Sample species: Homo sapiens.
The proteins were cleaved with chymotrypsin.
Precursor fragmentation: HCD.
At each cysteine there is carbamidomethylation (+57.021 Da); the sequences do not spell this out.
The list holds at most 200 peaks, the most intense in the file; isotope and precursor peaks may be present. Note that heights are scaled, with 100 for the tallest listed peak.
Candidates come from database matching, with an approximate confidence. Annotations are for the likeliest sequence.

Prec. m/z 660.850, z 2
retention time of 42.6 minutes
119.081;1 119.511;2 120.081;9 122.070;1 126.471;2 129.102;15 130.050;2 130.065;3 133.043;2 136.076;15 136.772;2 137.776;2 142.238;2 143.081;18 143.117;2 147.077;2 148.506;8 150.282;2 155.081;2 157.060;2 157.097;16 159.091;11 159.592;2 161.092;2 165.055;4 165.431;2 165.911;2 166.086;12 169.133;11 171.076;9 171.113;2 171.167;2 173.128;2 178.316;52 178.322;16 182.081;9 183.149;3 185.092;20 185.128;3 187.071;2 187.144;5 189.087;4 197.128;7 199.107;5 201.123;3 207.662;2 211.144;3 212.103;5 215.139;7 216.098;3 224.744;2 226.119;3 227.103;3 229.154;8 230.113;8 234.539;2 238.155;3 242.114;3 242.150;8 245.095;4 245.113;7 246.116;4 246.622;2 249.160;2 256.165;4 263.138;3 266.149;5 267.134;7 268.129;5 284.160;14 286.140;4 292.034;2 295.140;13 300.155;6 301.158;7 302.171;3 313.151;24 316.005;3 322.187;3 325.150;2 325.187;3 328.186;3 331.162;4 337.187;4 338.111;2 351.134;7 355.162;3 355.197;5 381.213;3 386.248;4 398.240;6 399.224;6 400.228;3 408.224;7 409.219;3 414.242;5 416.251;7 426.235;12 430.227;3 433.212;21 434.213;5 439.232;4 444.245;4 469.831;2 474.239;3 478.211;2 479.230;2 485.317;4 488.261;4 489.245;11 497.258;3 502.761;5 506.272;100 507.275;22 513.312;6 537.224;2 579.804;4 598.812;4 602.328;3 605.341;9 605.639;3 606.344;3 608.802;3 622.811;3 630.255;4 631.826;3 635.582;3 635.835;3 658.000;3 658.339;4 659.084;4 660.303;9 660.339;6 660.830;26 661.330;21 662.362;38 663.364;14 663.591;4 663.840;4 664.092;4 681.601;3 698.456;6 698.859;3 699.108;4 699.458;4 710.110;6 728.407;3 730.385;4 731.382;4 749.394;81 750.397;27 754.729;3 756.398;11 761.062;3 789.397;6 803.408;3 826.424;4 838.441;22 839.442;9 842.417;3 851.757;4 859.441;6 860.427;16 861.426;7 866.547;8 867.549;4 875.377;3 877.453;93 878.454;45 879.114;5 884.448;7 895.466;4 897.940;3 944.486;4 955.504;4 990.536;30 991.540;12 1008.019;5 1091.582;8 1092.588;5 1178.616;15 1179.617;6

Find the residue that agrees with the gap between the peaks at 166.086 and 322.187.
A gap of 156.101 fits arginine (R), residue mass 156.101.

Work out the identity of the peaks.
y1 +F = 166.09; y2 +R = 322.19; y3 +S = 409.22; y4 +P = 506.27; y5 +V = 605.34; y7 +SG = 749.39; y8 +Q = 877.45; y8²⁺ = 439.23; y9 +L = 990.54; y10 +T = 1091.58; y11 +S = 1178.62; b2 +AA = 143.08; b3 +S = 230.11; b4 +T = 331.16; b5 +L = 444.25; y4-H2O = 488.26; y4-NH3 = 489.25; y7-H2O = 731.38; y8-H2O = 859.44; y8-NH3 = 860.43; y8-H2O²⁺ = 430.23; b3-H2O = 212.10; b4-H2O = 313.15; b5-H2O = 426.24; a5 = 416.25; int(GV-CO) = 129.10; int(GV) = 157.10; int(ST-CO) = 161.09; int(VP-CO) = 169.13; int(ST-H2O) = 171.08; int(PS) = 185.09; int(TL-CO) = 187.14; int(ST) = 189.09; int(VP) = 197.13; int(TL) = 215.14; int(QS) = 216.10; int(LQ) = 242.15; int(VPS-H2O) = 266.15; int(VPS) = 284.16; int(STL) = 302.17; immonium F = 120.08; y4+i = 507.28; y5+i = 606.34; y7+i = 750.40; y8-NH3+i = 861.43; y8+i = 878.45; y9+i = 991.54; y10+i = 1092.59; y11+i = 1179.62

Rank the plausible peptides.
AASTLQSGVPSRF 99%

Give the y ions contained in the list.
y1, y2, y3, y4, y5, y7, y8, y9, y10 and y11.